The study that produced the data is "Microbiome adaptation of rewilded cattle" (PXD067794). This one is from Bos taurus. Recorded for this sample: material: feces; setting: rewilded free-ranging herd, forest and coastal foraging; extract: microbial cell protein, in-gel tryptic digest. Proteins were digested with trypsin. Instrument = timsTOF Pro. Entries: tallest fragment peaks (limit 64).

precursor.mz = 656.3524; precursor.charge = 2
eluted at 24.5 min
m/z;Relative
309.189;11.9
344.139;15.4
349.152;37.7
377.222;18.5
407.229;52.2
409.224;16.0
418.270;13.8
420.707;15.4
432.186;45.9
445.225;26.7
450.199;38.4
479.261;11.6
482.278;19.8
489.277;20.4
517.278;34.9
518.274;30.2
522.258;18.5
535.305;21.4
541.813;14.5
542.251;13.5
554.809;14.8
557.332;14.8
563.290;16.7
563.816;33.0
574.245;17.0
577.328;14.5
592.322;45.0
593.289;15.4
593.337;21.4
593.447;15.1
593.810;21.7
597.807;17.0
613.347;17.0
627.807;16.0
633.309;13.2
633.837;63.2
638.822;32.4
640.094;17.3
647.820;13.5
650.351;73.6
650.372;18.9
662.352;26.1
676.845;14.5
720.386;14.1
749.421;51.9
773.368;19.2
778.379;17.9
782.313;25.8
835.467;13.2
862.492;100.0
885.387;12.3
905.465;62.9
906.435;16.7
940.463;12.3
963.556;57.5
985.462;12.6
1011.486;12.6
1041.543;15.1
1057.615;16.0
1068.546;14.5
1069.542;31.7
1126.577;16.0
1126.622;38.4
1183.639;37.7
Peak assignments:
- 407.229: y3
- 522.258: y4
- 650.351: y5
- 749.421: y6
- 862.492: y7
- 963.556: y8
- 482.278: y8++
- 1126.622: y9
- 563.816: y9++
- 1183.639: y10
- 592.322: y10++
- 349.152: b3
- 450.199: b4
- 563.290: b5
- 662.352: b6
- 905.465: b8
- 1068.546: b9
- 554.809: y9-H2O++
- 432.186: b4-H2O
Leading candidate: (+57.02)-AGYTLVKDYPK [high]
PTMs: carbamidomethylation on the N-terminus
Chemical formula: C61H94N14O18
Theoretical neutral mass: 1310.6871 Da
Mass error: +2.4 ppm
Matched intensity: 48%
Cleavages seen: 9 of 10
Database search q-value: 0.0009
Neutral mass: 1310.690 Da
Residues the ladder does not order: P10-K11